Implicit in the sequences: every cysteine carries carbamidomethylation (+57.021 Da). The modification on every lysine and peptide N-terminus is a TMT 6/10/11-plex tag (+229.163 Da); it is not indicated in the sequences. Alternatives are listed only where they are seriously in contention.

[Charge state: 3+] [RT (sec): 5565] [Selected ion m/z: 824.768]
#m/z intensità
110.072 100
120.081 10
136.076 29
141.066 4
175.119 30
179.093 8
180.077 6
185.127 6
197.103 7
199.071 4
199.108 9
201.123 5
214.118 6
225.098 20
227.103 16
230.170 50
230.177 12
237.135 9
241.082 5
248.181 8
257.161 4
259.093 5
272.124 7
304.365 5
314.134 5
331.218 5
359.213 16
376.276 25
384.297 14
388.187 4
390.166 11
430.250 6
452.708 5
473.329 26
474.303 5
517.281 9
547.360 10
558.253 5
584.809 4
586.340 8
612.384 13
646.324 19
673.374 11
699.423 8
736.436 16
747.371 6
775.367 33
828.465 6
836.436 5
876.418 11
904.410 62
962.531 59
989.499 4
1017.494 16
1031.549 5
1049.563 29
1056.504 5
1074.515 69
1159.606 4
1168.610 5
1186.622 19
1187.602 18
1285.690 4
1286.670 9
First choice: EASEEELGLVHSPEYVSLVR
Confidence: high
Alternative assignments: none in contention
Mods: only the fixed ones
Elemental formula: C106[13C]4H175N26[15N]O37
Calculated mass: 2471.2747 Da
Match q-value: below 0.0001
Protein match: Polyamine deacetylase HDAC10 (HDAC10, Q969S8)
Position in protein: 54-73
Neutral mass: 2471.282 Da
Order not shown by the fragments: P13-E14, Y15-V16, S17-V19
Peak labels: 175.12 is y1 | 474.30 is y4 | 736.44 is y6 | 962.53 is y8 | 1049.56 is y9 | 1186.62 is y10 | 1285.69 is y11 | 359.21 is b1 | 430.25 is b2 | 517.28 is b3 | 646.32 is b4 | 775.37 is b5 | 904.41 is b6 | 1017.49 is b7 | 1074.52 is b8 | 1187.60 is b9 | 1286.67 is b10 | 257.16 is y2-17 | 1031.55 is y9-18 | 1168.61 is y10-18 | 584.81 is y10-18^2 | 1056.50 is b8-18 | 331.22 is a1 | 747.37 is a5 | 876.42 is a6 | 989.50 is a7 | 1159.61 is a9 | 197.10 is internal HS-28 | 199.11 is internal PE-28 | 201.12 is internal SL | 225.10 is internal HS | 227.10 is internal PE | 237.14 is internal VH | 241.08 is internal EE-18 | 259.09 is internal EE | 314.13 is internal SPE | 390.17 is internal PEY | 110.07 is imm. H | 136.08 is imm. Y | 230.17 is cleaved tag

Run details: Biological source: Homo sapiens. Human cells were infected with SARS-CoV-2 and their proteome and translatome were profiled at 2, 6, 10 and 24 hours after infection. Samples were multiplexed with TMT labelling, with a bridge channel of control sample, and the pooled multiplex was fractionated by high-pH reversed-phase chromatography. Sample conditions: run type: fraction series; material: cells; fraction: 2. The protein sample was treated with trypsin for digestion. MS instrument: Q Exactive HF | fragmentation: HCD.